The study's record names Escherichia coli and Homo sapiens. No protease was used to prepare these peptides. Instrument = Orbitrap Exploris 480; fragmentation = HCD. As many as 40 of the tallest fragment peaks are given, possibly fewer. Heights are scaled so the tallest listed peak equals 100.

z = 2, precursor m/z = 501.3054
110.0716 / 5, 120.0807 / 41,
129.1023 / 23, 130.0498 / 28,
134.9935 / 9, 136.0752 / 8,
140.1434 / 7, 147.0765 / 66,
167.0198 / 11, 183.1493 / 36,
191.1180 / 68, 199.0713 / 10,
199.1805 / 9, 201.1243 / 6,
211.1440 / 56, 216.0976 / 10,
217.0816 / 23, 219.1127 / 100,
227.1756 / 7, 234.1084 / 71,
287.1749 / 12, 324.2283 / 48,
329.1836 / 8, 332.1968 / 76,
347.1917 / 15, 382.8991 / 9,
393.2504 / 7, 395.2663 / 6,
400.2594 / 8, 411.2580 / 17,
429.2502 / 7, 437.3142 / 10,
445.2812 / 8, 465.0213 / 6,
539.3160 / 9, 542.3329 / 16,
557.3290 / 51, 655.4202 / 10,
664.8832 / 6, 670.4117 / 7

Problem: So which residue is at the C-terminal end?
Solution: Q, that is, glutamine.

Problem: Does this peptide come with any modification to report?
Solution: No reportable modification.

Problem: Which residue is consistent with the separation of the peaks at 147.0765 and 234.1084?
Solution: Delta = 87.0319; match: serine (S) (residue mass 87.0320).

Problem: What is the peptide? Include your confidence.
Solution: AFLLPILSQ (99%)

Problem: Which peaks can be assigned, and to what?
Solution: 120.0807 immonium F; 130.0498 y1-NH3; 147.0765 y1; 183.1493 internal LP-CO; 191.1180 a2; 199.1805 internal LL-CO; 201.1243 internal LS; 211.1440 internal LP; 216.0976 y2-H2O; 217.0816 y2-NH3; 219.1127 b2; 227.1756 internal LL; 234.1084 y2; 324.2283 internal LLP; 329.1836 y3-H2O; 332.1968 b3; 347.1917 y3; 411.2580 internal PILS; 437.3142 internal LLPI; 445.2812 b4; 539.3160 y5-H2O; 542.3329 b5; 557.3290 y5; 655.4202 b6; 670.4117 y6

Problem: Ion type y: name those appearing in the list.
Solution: y1, y2, y3, y5 and y6.

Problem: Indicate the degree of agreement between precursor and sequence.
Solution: Expected m/z 501.3051; deviation +0.5 ppm.